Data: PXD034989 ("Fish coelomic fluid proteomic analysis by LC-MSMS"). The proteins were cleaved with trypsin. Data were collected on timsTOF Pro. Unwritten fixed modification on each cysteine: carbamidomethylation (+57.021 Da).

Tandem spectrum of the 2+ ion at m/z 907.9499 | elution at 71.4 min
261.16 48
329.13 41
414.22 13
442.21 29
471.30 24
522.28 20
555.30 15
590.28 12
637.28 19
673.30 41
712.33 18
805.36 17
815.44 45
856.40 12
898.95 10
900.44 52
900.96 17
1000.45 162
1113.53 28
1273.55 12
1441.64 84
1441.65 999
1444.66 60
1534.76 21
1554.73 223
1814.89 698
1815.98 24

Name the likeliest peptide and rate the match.
FIIPACLPEHDFAER
How sure: 99%

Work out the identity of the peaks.
261.16	b2
329.13	int. PAC
442.21	int. IPAC
471.30	b4
522.28	y4
637.28	y5
712.33	y12-H2O++
815.44	b7
898.95	precursor-H2O++
1000.45	y8
1113.53	y9
1273.55	y10
1441.65	y12
1554.73	y13
1814.89	precursor

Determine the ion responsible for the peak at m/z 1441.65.
m/z: 1441.65 | Ion: y12 | Description: the last 12 residues (PACLPEHDFAER), charge 1+